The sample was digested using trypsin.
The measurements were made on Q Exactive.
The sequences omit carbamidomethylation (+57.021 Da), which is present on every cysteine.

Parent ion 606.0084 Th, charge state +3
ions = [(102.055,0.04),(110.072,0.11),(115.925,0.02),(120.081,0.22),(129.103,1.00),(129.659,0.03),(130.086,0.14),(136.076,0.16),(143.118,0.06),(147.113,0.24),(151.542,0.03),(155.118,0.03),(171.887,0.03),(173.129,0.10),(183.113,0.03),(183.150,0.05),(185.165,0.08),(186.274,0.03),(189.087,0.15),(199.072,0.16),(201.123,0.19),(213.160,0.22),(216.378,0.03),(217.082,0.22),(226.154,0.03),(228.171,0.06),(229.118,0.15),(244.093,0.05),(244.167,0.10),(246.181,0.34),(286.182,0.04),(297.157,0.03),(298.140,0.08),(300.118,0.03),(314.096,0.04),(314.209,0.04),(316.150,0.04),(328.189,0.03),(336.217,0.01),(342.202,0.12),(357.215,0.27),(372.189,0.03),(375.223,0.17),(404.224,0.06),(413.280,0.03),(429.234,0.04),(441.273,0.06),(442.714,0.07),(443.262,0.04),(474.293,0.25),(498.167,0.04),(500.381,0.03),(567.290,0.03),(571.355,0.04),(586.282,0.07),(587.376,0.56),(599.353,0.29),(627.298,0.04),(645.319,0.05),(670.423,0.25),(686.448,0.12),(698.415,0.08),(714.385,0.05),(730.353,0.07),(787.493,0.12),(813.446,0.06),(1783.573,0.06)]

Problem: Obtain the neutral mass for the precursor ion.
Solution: The m/z less the proton mass (1.00728), all multiplied by 3, is 1815.003 Da.

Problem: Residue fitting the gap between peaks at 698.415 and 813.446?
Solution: The two peaks differ by 115.031; this matches aspartate (D), residue mass 115.027.

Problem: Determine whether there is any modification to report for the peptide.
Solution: No, none.

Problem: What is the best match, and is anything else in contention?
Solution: VKKGDAVDTDTVLVEVK [99%]

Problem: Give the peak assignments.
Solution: 102.055 E immonium, 129.103 y1-H2O, 130.086 y1-NH3, 147.113 y1, 228.171 b2, 244.093 internal-GDA, 246.181 y2, 298.140 internal-VDT-H2O, 314.209 internal-TVL, 316.150 internal-VDT, 328.189 internal-VEV, 342.202 internal-LVE, 357.215 y3-H2O, 372.189 internal-KGDA, 375.223 y3, 429.234 internal-DTVL, 441.273 internal-VLVE, 474.293 y4, 571.355 a6, 587.376 y5, 599.353 b6, 670.423 a7, 686.448 y6, 698.415 b7, 787.493 y7, 813.446 b8

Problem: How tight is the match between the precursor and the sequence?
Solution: The theoretical value, m/z 606.0069, yields a relative error of +2.4 ppm.

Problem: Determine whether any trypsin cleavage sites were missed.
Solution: The count is 2, after K2 and K3.

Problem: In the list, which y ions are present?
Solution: y1, y2, y3, y4, y5, y6 and y7.